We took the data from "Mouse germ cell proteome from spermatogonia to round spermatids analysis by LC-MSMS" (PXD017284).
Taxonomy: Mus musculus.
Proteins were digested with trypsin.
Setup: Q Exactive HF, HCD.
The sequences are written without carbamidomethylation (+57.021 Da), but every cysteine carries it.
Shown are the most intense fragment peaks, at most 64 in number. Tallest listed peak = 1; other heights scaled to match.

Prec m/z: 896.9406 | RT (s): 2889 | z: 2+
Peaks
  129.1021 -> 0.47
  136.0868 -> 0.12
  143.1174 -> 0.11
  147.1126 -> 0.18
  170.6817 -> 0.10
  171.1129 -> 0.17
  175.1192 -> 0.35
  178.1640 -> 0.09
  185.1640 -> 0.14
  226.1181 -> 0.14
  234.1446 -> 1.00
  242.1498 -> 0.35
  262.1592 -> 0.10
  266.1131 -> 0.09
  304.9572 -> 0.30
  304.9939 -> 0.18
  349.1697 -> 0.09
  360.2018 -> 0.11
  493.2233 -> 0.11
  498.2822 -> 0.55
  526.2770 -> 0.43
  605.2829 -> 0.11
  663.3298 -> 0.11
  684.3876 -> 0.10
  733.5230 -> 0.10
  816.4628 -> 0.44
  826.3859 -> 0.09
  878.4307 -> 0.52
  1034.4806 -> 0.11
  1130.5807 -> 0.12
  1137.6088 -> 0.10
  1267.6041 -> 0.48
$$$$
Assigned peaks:
147.1126  y1
234.1446  y2
349.1697  y3
493.2233  y5
663.3298  y7
826.3859  y8
1267.6041  y13
171.1129  b2
242.1498  b3
526.2770  b5
129.1021  y1-H2O
143.1174  a2
498.2822  a5
Likeliest peptide: AVAFHPSGSLYAVGSN(+0.98)SK
Match probability: 0.99
Lower-ranked matches: none in contention
PTMs: deamidation on N16
Formula: C80H121N21O26
Monoisotopic mass: 1791.8792 Da
Mass error: -7.0 ppm
Bond coverage: 9 of 17
Taxon: Mus musculus
Neutral mass: 1791.867 Da
Residues the ladder does not order: A1-V2, F4-H5, P6-L10, A12-V13, G14-S15